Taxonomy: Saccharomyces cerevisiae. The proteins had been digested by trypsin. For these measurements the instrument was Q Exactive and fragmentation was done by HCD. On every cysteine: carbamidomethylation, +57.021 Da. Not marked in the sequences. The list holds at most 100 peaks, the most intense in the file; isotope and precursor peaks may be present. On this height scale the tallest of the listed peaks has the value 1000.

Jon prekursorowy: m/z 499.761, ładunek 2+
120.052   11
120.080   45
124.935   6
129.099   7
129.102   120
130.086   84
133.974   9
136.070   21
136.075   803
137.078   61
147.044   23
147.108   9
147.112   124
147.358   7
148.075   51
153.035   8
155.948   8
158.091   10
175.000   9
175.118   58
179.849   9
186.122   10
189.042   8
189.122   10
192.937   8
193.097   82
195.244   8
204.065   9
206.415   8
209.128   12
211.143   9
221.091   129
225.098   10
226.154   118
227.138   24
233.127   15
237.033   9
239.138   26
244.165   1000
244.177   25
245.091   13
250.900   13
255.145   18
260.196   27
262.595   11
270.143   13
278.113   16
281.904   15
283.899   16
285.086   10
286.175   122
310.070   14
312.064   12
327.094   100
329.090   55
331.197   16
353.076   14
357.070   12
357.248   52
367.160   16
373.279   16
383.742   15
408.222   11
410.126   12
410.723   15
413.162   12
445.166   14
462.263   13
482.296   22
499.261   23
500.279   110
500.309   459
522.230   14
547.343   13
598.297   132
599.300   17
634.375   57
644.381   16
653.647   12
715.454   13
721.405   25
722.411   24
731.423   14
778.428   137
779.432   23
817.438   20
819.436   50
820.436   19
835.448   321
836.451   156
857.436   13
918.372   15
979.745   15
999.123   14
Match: YGGSSSSILK, probability 99%
Modifications: none; Calculated monoisotopic mass: 997.5080 Da; Backbone bonds with an ion: 8 of 9; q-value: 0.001; Source protein: Protein transport protein SBH2 (SBH2, P52871); Position in protein: 39-48; Protein's organism: Saccharomyces cerevisiae; Observed mass: 997.507 Da; Specificity: one end was not made by the enzyme; Residues whose order the peaks leave open: none
Peak labels: 129.102 is y1-H2O, 130.086 is y1-NH3, 136.075 is immonium Y, 137.078 is immonium Y iso1, 147.112 is y1, 193.097 is a2, 221.091 is b2, 260.196 is y2, 278.113 is b3, 373.279 is y3, 547.343 is y5, 634.375 is y6, 721.405 is y7, 778.428 is y8, 779.432 is y8 iso1, 817.438 is y9-H2O, 835.448 is y9, 836.451 is y9 iso1